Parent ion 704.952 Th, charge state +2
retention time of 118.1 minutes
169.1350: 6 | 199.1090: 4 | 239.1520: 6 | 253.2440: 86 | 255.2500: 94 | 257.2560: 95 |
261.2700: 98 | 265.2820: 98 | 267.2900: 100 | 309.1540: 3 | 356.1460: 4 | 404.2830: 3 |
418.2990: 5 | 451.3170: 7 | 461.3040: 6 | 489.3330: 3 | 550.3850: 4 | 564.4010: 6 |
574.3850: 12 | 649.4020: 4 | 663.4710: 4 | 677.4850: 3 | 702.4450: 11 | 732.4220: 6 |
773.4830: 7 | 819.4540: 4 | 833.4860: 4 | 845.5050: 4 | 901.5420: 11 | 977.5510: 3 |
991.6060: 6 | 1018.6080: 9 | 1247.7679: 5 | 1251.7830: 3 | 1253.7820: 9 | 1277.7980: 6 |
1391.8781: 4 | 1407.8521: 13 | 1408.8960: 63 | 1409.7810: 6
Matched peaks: 564.4010 (y2 +K(+304.21)L); 677.4850 (y3 +L); 991.6060 (y6 +ANE); 418.2990 (b1 +(+304.21)-I); 489.3330 (b2 +A); 732.4220 (b4 +NE); 845.5050 (b5 +L); 1277.7980 (b6 +K(+304.21)); 1408.8960 (prec)
Likeliest peptide: (+304.21)-IANELK(+304.21)L
ID confidence: fairly high
Theoretical neutral mass: 1407.8946 Da
Matched intensity: 12%
Neutral mass: 1407.889 Da
Residues whose order the peaks leave open: N3-E4

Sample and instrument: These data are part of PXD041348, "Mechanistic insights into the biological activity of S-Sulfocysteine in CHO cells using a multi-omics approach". The sample is from Cricetulus griseus. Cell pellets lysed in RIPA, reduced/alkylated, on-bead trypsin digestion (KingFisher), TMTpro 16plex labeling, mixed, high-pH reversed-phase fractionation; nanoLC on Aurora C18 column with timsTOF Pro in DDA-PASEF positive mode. Sample conditions: run type: fraction series; strain: CHO-K1 GS; material: cells; extract: tryptic peptides, high pH reversed-phase fraction; fraction: fraction 3. Proteolysis: trypsin. The instrument used was timsTOF Pro.